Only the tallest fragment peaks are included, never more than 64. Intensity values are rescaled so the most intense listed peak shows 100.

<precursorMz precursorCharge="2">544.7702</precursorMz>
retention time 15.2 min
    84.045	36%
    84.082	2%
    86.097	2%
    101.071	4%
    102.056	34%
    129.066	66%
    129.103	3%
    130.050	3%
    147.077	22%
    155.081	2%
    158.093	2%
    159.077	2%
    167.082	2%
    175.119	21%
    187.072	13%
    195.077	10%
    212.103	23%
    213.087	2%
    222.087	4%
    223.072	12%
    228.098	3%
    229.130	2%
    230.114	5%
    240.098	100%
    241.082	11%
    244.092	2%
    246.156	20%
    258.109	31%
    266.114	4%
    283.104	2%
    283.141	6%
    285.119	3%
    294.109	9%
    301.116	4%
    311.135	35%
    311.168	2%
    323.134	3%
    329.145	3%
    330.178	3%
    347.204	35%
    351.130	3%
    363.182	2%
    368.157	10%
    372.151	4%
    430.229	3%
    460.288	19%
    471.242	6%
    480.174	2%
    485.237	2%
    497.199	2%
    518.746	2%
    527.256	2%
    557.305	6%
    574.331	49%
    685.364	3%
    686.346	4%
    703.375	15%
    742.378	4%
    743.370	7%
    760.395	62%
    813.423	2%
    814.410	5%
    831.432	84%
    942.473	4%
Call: EQAGENLTAR (99%)
Modifications: none
Elemental formula: C43H73N15O18
Calculated monoisotopic mass: 1087.5258 Da
Precursor mass error: +0.0 ppm
Backbone bonds with an ion: 8 of 9
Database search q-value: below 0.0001
Source protein: Transketolase (Pden_1275, A1B1I6)
Organism: Paracoccus denitrificans
Assignments: 175.119 y1, 246.156 y2, 347.204 y3, 460.288 y4, 574.331 y5, 703.375 y6, 760.395 y7, 831.432 y8, 258.109 b2, 329.145 b3, 158.093 y1-NH3, 229.130 y2-NH3, 330.178 y3-NH3, 557.305 y5-NH3, 685.364 y6-H2O, 686.346 y6-NH3, 742.378 y7-H2O, 743.370 y7-NH3, 813.423 y8-H2O, 814.410 y8-NH3, 942.473 y9-NH3, 471.242 y9-H2O++, 240.098 b2-H2O, 241.082 b2-NH3, 311.135 b3-H2O, 368.157 b4-H2O, 497.199 b5-H2O, 102.056 a1, 230.114 a2, 129.066 internal-AG, 159.077 internal-GE-CO, 187.072 internal-GE, 244.092 internal-EN, 283.104 internal-GEN-H2O, 301.116 internal-GEN, 372.151 internal-AGEN, 84.045 imm E-H2O, 86.097 imm L/I, 101.071 imm Q

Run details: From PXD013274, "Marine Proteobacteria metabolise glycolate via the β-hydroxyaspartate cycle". Source organism: Paracoccus denitrificans PD1222. Recorded for this sample: strain: PD1222; material: cells; time: mid-exponential phase; extract: SDS lysate, tryptic peptides (SP3). Enzymatic digestion was performed using trypsin. Mass spectrometer: Q Exactive.